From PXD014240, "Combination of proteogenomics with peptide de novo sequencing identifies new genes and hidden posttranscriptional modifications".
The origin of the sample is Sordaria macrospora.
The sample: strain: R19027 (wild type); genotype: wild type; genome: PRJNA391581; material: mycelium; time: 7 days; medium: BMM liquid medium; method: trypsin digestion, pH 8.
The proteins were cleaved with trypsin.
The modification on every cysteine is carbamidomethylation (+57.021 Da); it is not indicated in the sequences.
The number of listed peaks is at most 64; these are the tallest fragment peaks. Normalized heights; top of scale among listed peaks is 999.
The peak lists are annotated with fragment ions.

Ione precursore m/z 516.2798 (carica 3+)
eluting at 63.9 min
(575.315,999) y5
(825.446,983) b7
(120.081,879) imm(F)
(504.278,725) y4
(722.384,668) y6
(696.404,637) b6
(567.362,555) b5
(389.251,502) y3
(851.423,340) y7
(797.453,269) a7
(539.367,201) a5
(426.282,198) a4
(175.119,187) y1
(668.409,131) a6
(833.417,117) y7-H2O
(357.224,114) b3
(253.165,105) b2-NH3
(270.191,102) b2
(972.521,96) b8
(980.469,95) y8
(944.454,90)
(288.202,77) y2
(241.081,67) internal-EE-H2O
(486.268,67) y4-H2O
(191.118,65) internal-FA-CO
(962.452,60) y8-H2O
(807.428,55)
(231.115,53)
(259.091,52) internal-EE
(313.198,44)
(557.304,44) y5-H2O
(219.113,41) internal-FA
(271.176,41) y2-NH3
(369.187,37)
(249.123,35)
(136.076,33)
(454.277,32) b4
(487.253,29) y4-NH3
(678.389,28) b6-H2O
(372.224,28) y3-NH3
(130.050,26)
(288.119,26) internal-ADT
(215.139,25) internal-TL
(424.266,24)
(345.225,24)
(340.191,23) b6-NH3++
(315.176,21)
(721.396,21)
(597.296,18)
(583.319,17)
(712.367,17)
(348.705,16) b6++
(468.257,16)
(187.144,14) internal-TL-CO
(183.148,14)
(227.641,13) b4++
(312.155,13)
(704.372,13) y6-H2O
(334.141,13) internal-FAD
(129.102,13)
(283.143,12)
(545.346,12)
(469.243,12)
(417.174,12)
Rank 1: IRSPLEEFADTLR [99%]
Mods: none | Calculated monoisotopic mass: 1545.8151 Da | Mass error: +1.6 ppm | Intensity explained: 93% | Bonds covered: 11 of 12 | Source protein: Small ribosomal subunit protein uS5 (SMACR_07419, A0A8S8ZMB3) | Species: Sordaria macrospora | Precursor neutral mass: 1545.818 Da